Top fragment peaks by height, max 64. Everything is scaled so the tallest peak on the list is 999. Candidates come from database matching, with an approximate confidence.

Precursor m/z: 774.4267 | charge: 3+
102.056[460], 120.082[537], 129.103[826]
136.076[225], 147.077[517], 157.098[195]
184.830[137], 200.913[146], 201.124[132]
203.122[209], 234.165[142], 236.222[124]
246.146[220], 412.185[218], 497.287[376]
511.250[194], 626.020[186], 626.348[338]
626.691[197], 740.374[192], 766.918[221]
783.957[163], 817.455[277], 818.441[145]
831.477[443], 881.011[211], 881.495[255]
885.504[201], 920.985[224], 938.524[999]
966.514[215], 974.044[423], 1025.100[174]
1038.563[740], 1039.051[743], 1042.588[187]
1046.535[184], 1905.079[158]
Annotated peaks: imm E 102.056 | y2+ 147.077 | y3+ 246.146 | b4+ 412.185 | b5+ 511.250 | b15++ 831.477 | b16++ 881.011 | b17++ 938.524 | b18++ 974.044 | b19++ 1038.563
Peptide: NPEAVKLVQRNIADLVDAEVGA [0.90]
Modified residues: none
Error: +8.4 ppm
Share of listed intensity explained: 38%
Bond coverage: 8 of 21
From protein: CO dehydrogenase/acetyl-CoA synthase delta subunit (DEACI_1301, A0A8S0Y3A1)
Observed mass: 2320.258 Da
Order not shown by the fragments: N1-A4, K6-L15, G21-A22

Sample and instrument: The origin of the sample is Acididesulfobacillus acetoxydans. The sample: strain: DSM 29876; material: cells; medium: anoxic basal medium with glycerol and yeast extract; time: mid-exponential phase; treatment: sulfate as electron acceptor (20 mM sulfate). Digested with trypsin. Precursors were fragmented using HCD; instrument: Orbitrap Exploris 480.